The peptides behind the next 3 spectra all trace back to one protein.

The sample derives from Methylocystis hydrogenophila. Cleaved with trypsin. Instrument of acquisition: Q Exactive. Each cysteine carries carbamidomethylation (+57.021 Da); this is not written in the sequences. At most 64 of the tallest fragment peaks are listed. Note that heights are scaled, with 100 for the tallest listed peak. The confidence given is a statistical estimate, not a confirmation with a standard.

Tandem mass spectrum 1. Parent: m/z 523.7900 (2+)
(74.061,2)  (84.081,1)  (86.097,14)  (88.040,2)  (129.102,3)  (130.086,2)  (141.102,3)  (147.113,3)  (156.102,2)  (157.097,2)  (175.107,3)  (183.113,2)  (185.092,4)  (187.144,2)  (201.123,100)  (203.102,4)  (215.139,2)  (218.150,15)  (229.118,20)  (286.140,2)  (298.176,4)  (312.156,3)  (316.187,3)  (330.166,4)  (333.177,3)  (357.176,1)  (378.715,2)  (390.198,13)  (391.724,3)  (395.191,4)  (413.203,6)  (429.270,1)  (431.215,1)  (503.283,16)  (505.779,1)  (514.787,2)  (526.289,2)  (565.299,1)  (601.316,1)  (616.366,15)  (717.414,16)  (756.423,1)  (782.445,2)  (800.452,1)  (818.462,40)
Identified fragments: 147.113 [y1 +K] | 218.150 [y2 +A] | 333.177 [y3 +D] | 390.198 [y4 +G] | 503.283 [y5 +L] | 616.366 [y6 +L] | 717.414 [y7 +T] | 818.462 [y8 +T] | 229.118 [b2 +DI] | 330.166 [b3 +T] | 431.215 [b4 +T] | 129.102 [y1-H2O] | 130.086 [y1-NH3] | 800.452 [y8-H2O] | 312.156 [b3-H2O] | 413.203 [b4-H2O] | 526.289 [b5-H2O] | 88.040 [a1] | 201.123 [a2] | 514.787 [parent-H2O^2] | 175.107 [int TT-CO] | 185.092 [int TT-H2O] | 187.144 [int IT-CO] | 203.102 [int TT] | 215.139 [int IT] | 286.140 [int LGD] | 298.176 [int ITT-H2O] | 316.187 [int ITT] | 357.176 [int LGDA] | 429.270 [int ITTL] | 74.061 [imm(T)] | 84.081 [imm(K-NH3)] | 86.097 [imm(L/I)]
Best candidate: DITTLLGDAK [firm]

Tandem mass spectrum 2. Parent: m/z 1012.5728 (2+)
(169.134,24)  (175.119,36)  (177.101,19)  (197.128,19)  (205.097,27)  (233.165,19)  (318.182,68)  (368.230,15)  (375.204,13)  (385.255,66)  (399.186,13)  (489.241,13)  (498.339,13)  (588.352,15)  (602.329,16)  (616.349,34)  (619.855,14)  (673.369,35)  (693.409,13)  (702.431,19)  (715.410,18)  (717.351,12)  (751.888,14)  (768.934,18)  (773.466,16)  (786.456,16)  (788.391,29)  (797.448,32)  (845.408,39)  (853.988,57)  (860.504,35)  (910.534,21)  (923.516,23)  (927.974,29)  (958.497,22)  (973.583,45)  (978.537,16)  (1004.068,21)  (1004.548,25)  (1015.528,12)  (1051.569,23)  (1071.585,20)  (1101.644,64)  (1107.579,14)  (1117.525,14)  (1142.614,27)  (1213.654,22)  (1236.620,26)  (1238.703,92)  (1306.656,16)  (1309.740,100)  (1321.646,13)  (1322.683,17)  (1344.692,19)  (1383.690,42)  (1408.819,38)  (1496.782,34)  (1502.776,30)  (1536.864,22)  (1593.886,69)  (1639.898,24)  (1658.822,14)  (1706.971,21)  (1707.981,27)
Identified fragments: 175.119 [y1 +R] | 385.255 [y3 +PI] | 498.339 [y4 +I] | 702.431 [y6 +GF] | 773.466 [y7 +A] | 860.504 [y8 +S] | 973.583 [y9 +L] | 1101.644 [y10 +Q] | 1238.703 [y11 +H] | 619.855 [y11^2] | 1309.740 [y12 +A] | 1408.819 [y13 +V] | 1536.864 [y15 +GA] | 768.934 [y15^2] | 1593.886 [y16 +G] | 797.448 [y16^2] | 1706.971 [y17 +L] | 853.988 [y17^2] | 910.534 [y18^2 +I] | 205.097 [b2 +GF] | 318.182 [b3 +I] | 616.349 [b7] | 715.410 [b8 +V] | 786.456 [b9 +A] | 923.516 [b10 +H] | 1051.569 [b11 +Q] | 1639.898 [b17] | 368.230 [y3-NH3] | 177.101 [a2] | 588.352 [a7] | 1004.068 [parent-NH3^2] | 1707.981 [y17+i]
Best candidate: GFILGGAVAHQLSAGFIPIR [firm]
Likely interfering peptide: AVPVGEGAMAALLGADLDQAR [z=2] - 489.241 [y4] | 602.329 [y5] | 717.351 [y6] | 788.391 [y7] | 845.408 [y8] | 958.497 [y9] | 1071.585 [y10] | 1142.614 [y11] | 1213.654 [y12] | 1344.692 [y13] | 1658.822 [y17]

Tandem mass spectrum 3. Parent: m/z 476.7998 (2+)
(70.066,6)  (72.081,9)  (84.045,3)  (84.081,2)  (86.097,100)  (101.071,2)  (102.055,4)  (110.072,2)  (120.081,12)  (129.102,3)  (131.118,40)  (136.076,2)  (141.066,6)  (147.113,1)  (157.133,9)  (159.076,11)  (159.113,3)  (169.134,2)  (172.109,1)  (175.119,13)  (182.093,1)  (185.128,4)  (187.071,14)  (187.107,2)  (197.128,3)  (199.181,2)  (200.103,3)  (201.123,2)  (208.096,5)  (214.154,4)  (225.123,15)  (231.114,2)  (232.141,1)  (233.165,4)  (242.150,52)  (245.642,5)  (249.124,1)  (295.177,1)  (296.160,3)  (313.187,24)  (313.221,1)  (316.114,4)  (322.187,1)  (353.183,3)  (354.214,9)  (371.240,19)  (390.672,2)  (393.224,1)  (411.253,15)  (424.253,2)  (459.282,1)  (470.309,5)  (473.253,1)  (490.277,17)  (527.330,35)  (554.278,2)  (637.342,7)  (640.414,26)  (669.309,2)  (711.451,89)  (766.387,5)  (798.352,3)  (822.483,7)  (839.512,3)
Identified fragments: 175.119 [y1 +R] | 371.240 [y3 +PV] | 470.309 [y4 +V] | 527.330 [y5 +G] | 640.414 [y6 +L] | 711.451 [y7 +A] | 839.512 [y8 +Q] | 242.150 [b2 +LQ] | 313.187 [b3 +A] | 354.214 [y3-NH3] | 822.483 [y8-NH3] | 225.123 [b2-NH3] | 295.177 [b3-H2O] | 296.160 [b3-NH3] | 214.154 [a2] | 157.133 [int AL-CO] | 169.134 [int VP-CO] | 172.109 [int QA-CO] | 185.128 [int AL] | 197.128 [int VP] | 200.103 [int QA] | 70.066 [imm(P)] | 72.081 [imm(V)] | 84.045 [imm(Q-NH3)] | 86.097 [imm(L/I)] | 101.071 [imm(Q)]
Best candidate: LQALGVPVR [firm]

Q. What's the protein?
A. Adenine phosphoribosyltransferase (apt, A0A3G8M7W8, Methylocystis rosea).

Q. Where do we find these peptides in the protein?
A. DITTLLGDAK (22-31), GFILGGAVAHQLSAGFIPIR (59-78), LQALGVPVR (159-167).

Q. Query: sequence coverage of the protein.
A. In residues: 39 of 175, or 22%.